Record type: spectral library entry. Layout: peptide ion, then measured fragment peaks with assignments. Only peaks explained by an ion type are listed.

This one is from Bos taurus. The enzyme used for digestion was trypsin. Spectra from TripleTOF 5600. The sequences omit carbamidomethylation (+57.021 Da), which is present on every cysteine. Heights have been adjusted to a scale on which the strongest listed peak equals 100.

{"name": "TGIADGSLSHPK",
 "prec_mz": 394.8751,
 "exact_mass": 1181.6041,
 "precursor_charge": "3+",
 "peakList": [[911.462, 47.4, "y9+"], [840.430, 36.9, "y8+"], [725.396, 42.2, "y7+"], [581.352, 47.4, "y5+"], [515.248, 18.5, "b6+"], [468.260, 63.2, "y4+"], [381.221, 26.3, "y3+"], [272.165, 21.1, "b3+"], [244.167, 100.0, "y2+"], [225.101, 21.1, "internal SH"], [159.076, 21.1, "b2+"], [147.115, 31.6, "y1+"], [110.074, 21.1, "imm H"], [86.099, 97.9, "imm L/I"], [84.081, 31.6, "imm K-NH3"]]}
P(correct): 99%

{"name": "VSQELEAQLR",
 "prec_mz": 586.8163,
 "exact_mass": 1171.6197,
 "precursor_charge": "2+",
 "peakList": [[1073.564, 34.2, "y9+"], [1055.544, 4.4, "y9-H2O+"], [986.524, 20.7, "y8+"], [969.501, 15.4, "y8-NH3+"], [968.518, 2.7, "y8-H2O+"], [858.466, 90.7, "y7+"], [840.459, 10.8, "y7-H2O+"], [729.421, 100.0, "y6+"], [712.399, 2.0, "y6-NH3+"], [616.338, 94.4, "y5+"], [599.314, 2.5, "y5-NH3+"], [598.330, 7.0, "y5-H2O+"], [487.296, 81.1, "y4+"], [484.761, 13.1, "y8-H2O++"], [470.272, 2.7, "y4-NH3+"], [444.210, 3.2, "b4+"], [442.231, 2.0, "internal LEAQ"], [416.261, 8.5, "y3+"], [399.230, 3.9, "y3-NH3+"], [371.194, 2.5, "internal QEL"], [345.141, 14.8, "internal SQE"], [329.143, 3.6, "internal EAQ"], [311.136, 5.3, "internal EAQ-H2O"], [297.157, 5.8, "b3-H2O+"], [288.202, 10.6, "y2+"], [271.181, 4.8, "y2-NH3+"], [243.132, 8.8, "internal EL"], [225.124, 2.5, "internal EL-H2O"], [216.096, 18.6, "internal SQ"], [215.140, 4.7, "internal EL-CO"], [200.105, 6.3, "internal AQ"], [187.109, 2.9, "b2+"], [175.118, 18.8, "y1+"], [159.113, 6.2, "a2+"], [158.095, 3.8, "y1-NH3+"], [101.071, 17.0, "imm Q"], [86.097, 10.6, "imm L/I"], [84.044, 6.7, "imm E-H2O"]]}
P(correct): 99%

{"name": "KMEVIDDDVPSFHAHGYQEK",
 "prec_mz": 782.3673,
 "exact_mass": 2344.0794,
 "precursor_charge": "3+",
 "peakList": [[1300.602, 97.8, "y11+"], [1282.586, 14.0, "y11-H2O+"], [1203.547, 40.9, "y10+"], [1185.536, 7.0, "y10-H2O+"], [1116.536, 13.9, "y9+"], [1099.494, 10.5, "y9-NH3+"], [1045.488, 15.4, "b9+"], [969.446, 68.5, "y8+"], [946.419, 59.6, "b8+"], [929.414, 11.5, "y16++"], [832.396, 100.0, "y7+"], [831.397, 14.0, "b7+"], [815.381, 20.9, "y14++"], [761.351, 45.0, "y6+"], [744.325, 10.5, "y6-NH3+"], [716.367, 17.3, "b6+"], [624.294, 83.1, "y5+"], [567.276, 20.8, "y4+"], [486.208, 18.4, "internal HGYQ"], [471.228, 14.0, "b4-NH3+"], [469.219, 17.5, "internal PSFH"], [459.171, 36.6, "internal IDDD"], [445.155, 13.9, "internal DDDV"], [387.191, 27.5, "y3-NH3+"], [372.178, 15.7, "y6-H2O++"], [371.170, 17.2, "b3-H2O+"], [360.160, 13.9, "internal MEV"], [346.088, 44.9, "internal DDD"], [261.092, 27.8, "internal ME"], [243.115, 13.9, "b2-NH3+"], [233.098, 26.5, "internal ME-CO"], [231.063, 20.7, "internal DD"], [130.089, 10.5, "y1-NH3+"], [110.070, 17.2, "imm H"], [84.081, 34.5, "imm K-NH3"]]}
P(correct): 99%

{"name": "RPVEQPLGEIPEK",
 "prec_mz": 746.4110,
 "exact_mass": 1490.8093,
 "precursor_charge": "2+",
 "peakList": [[1345.704, 2.7, "b12+"], [1317.715, 4.1, "y12-H2O+"], [1119.611, 23.1, "b10+"], [1091.620, 27.1, "a10+"], [1006.528, 100.0, "b9+"], [989.504, 6.9, "b9-NH3+"], [978.540, 29.1, "a9+"], [877.484, 11.9, "b8+"], [860.458, 1.8, "b8-NH3+"], [820.460, 3.7, "b7+"], [610.333, 12.5, "b5+"], [582.339, 2.7, "a5+"], [503.772, 1.4, "b9++"], [486.292, 3.7, "y4+"], [482.274, 4.6, "b4+"], [397.210, 1.4, "internal PLGE"], [373.211, 30.5, "y3+"], [355.192, 3.2, "y3-H2O+"], [354.195, 2.3, "b6++"], [276.159, 7.3, "y2+"], [268.165, 2.3, "internal PLG"], [258.145, 6.0, "y2-H2O+"], [147.115, 4.6, "y1+"], [130.087, 4.6, "y1-NH3+"], [129.103, 1.8, "y1-H2O+"], [86.097, 2.3, "imm L/I"]]}
P(correct): 99%